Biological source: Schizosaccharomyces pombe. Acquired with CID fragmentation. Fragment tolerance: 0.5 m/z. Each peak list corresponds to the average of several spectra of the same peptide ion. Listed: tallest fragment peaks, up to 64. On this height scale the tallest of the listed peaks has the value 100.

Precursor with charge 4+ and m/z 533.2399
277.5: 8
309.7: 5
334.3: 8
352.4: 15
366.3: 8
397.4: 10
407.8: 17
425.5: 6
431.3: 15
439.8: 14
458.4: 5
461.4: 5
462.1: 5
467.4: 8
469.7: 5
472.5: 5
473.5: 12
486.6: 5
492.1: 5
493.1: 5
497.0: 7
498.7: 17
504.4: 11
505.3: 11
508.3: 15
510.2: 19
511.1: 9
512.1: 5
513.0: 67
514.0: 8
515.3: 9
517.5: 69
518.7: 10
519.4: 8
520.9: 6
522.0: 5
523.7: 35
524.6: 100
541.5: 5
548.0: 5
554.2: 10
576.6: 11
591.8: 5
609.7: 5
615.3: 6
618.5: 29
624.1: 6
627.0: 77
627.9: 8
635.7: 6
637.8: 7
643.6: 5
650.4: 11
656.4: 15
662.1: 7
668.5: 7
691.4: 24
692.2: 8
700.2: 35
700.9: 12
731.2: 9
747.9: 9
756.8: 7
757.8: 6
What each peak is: 397.4 (y3) | 541.5 (y5) | 656.4 (y6) | 576.6 (y10^2) | 627.0 (y11^2) | 700.2 (y12^2) | 505.3 (y13^3) | 554.2 (y14^3) | 366.3 (b6^2) | 439.8 (b7^2) | 467.4 (y4-NH3 or y12^3)
Top candidate: YGHLM(ox)IM(ox)TDQDHDGSHIK
ID confidence: 99%
Alternatives: none found
Modified residues: oxidation on M5 and oxidation on M7
Monoisotopic mass: 2128.9306 Da
Intensity explained: 22%
Protein match: DNA topoisomerase 2 (top2, P08096)
Protein's organism: Schizosaccharomyces pombe